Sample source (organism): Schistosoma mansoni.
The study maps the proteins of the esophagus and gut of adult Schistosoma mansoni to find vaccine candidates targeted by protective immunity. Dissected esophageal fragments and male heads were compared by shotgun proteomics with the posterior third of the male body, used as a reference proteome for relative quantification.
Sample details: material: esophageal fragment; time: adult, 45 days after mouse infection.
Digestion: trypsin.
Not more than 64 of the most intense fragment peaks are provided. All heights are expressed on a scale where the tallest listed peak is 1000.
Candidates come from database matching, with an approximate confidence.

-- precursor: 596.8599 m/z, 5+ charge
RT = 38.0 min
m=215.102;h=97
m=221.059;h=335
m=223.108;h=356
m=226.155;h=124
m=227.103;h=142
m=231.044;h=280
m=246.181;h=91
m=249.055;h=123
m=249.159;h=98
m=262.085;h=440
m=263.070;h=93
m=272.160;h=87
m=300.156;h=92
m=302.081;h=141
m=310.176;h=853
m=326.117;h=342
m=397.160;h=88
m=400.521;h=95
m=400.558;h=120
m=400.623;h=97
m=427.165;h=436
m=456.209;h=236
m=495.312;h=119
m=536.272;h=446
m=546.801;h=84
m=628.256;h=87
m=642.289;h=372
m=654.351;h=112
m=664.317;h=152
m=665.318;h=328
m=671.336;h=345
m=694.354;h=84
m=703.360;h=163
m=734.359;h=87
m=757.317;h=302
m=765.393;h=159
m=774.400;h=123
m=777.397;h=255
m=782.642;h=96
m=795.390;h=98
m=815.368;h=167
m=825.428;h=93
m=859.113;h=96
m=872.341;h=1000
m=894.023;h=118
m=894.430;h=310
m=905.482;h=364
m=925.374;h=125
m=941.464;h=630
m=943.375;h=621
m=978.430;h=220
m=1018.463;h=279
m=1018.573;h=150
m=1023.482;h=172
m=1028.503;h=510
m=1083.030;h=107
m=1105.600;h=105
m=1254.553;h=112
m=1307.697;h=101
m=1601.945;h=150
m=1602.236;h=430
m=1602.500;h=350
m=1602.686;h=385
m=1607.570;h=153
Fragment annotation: 310.176 is y2 | 536.272 is y4 | 795.390 is y12^2+ | 226.155 is b2 | 456.209 is b4 | 642.289 is b5 | 757.317 is b6 | 872.341 is b7 | 943.375 is b8 | 925.374 is b8-18
Assignment: KPDDWDDAM(ox)DGEWERPQKDNPEYK (good, 90%)
Calculated mass: 2979.2617 Da; Intensity explained: 28%; Bonds covered: 9 of 23; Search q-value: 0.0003; Observed mass: 2979.263 Da; Order not shown by the fragments: K1-P2, M9-E12, W13-N20, P21-E22, Y23-K24